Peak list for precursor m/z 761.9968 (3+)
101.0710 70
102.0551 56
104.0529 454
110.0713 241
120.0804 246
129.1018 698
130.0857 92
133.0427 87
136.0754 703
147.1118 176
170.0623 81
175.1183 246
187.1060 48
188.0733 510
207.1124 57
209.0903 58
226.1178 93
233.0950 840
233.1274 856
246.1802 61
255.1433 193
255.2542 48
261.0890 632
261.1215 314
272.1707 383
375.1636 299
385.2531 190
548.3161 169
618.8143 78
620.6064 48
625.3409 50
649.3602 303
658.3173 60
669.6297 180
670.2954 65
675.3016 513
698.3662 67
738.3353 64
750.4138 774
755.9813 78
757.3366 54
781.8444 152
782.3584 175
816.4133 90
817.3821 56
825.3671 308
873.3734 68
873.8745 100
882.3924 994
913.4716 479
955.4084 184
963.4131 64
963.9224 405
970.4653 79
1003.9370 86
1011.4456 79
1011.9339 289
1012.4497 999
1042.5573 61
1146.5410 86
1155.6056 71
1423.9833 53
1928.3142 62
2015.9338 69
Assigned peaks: 175.12 (y1 +R); 272.17 (y2 +P); 385.25 (y3 +L); 548.32 (y4 +Y); 649.36 (y5 +T); 750.41 (y6 +T); 913.47 (y7 +Y); 1155.61 (y9 +NK); 658.32 (y10++ +C[+57.0215]); 738.34 (y11++ +C[+57.0215]); 781.84 (y12++ +S); 825.37 (y13++ +S); 882.39 (y14++ +N); 963.92 (y15++ +Y); 1012.45 (y16++ +P); 675.30 (y16+++); 261.09 (b2 +ME); 255.14 (y2-NH3); 873.37 (y14-H2O++); 873.87 (y14-NH3++); 955.41 (y15-NH3++); 1003.94 (y16-NH3++); 233.10 (a2); 755.98 (precursor-H2O+++); 233.13 (PY-CO internal); 261.12 (PY internal); 375.16 (PYN internal); 102.06 (immonium E); 104.05 (immonium M); 133.04 (immonium C(cam)); 136.08 (immonium Y)
Interpretation: MEPYNSSC[+57.0215]C[+57.0215]NKYTTYLPR
Posterior probability: 0.99
Modifications: carbamidomethylation on C8 and carbamidomethylation on C9
Elemental formula: C97H146N26O32S3
Calculated mass: 2282.9759 Da
Mass error: -3.2 ppm
Residues whose order the peaks leave open: M1-E2, N10-K11

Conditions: Organism of origin: Homo sapiens. The sample: material: ejaculated spermatozoa. The proteins were cleaved with trypsin. For these spectra the fragmentation method was HCD.